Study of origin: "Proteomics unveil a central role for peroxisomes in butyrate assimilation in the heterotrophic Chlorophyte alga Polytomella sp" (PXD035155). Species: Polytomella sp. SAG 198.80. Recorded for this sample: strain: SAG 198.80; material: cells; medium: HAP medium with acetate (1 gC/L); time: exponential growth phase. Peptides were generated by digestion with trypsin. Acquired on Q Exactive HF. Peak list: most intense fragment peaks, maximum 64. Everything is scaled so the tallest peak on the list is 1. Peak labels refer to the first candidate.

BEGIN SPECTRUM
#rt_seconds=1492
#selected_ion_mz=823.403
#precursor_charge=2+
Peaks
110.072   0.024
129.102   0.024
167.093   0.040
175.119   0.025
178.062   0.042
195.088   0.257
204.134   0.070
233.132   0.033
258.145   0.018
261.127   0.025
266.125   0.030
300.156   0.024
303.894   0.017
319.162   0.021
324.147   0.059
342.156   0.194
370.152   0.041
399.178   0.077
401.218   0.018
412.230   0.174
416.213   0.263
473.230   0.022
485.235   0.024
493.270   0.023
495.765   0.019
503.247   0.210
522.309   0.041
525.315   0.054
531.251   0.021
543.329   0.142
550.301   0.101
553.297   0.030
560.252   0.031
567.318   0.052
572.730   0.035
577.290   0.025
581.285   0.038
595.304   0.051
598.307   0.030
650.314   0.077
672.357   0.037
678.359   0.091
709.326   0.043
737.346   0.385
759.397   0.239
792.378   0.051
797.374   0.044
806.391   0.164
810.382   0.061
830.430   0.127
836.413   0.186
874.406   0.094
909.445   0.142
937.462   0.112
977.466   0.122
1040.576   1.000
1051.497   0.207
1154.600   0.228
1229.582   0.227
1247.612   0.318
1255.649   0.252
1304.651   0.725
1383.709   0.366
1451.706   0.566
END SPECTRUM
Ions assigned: 110.072 [imm. H], 129.102 [y1-H2O], 167.093 [a2], 195.088 [b2], 204.134 [y2], 319.162 [y3], 324.147 [b3-H2O], 342.156 [b3], 399.178 [b4], 401.218 [int FGPV], 416.213 [y4], 485.235 [y5-H2O], 503.247 [y5], 577.290 [b6-H2O], 595.304 [b6], 650.314 [y6], 737.346 [y7], 792.378 [b8-H2O], 810.382 [b8], 836.413 [y8], 909.445 [b9], 937.462 [y9], 1051.497 [y10], 1247.612 [y12], 1304.651 [y13], 1451.706 [y14]
Plausible peptides:
1. GHFGPVNTVSFSPDGK | 99%
Monoisotopic mass: 1644.7896 Da
Explained intensity: 51%
Bonds covered: 12 of 15
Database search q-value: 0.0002
Protein: Eukaryotic translation initiation factor 3 subunit I (PPAR00522_LOCUS12993, A0A7S0V0Y0)
Order taken from the database: G1-H2, P5-V6, G15-K16